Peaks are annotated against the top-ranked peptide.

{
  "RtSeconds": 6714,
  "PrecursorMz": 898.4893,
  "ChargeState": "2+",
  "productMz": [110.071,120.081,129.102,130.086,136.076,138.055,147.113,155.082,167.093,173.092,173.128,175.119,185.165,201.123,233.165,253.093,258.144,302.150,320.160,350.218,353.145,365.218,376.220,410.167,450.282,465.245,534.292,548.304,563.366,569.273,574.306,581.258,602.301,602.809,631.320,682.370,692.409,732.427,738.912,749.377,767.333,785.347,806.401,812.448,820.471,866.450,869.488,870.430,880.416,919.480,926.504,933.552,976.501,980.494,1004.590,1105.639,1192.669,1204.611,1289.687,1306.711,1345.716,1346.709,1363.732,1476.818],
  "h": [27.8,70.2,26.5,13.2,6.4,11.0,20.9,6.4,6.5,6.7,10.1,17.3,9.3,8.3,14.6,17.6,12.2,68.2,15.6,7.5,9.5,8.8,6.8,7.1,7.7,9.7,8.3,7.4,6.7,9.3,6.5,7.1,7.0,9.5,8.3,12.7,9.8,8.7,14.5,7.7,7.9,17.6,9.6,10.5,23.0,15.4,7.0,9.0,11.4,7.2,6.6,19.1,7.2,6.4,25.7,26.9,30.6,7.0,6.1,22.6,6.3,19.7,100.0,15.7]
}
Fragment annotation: immonium F = 120.081, b2-H2O = 155.082, b2 = 173.092, y1 = 175.119, b3-H2O = 302.150, b3 = 320.160, y3 = 450.282, y4 = 563.366, y12++ = 682.370, y5 = 692.409, y13++ = 738.912, y14++ = 812.448, y6 = 820.471, y7 = 933.552, b10 = 976.501, y8 = 1004.590, y9 = 1105.639, y10 = 1192.669, y11-NH3 = 1289.687, y11 = 1306.711, y12-H2O = 1345.716, y12 = 1363.732, y13 = 1476.818
Matches:
- ATFIGNSTAIQELFKR (prob. 99%)
Calculated monoisotopic mass: 1794.9628 Da; Mass error: +0.7 ppm; Explained intensity: 55%; Backbone bonds with an ion: 13 of 15; Cleavage: one end was not made by the enzyme

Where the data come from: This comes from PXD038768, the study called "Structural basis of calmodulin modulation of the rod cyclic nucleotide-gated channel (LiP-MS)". The sample under study is from Bos taurus. Limited proteolysis coupled to mass spectrometry (LiP-MS) was used to map structural changes in the rod cyclic nucleotide-gated channel when it binds calmodulin, directly in native bovine rod outer segment membranes. Membrane suspensions were incubated with increasing amounts of calmodulin (0-3 ug) and briefly digested with proteinase K (LiP), or mock-treated with water as trypsin-only controls, in quadruplicates. Recorded for this sample: material: rod outer segment membranes. The peptides result from digestion with trypsin. Instrument: Orbitrap Exploris 480; fragmentation: HCD.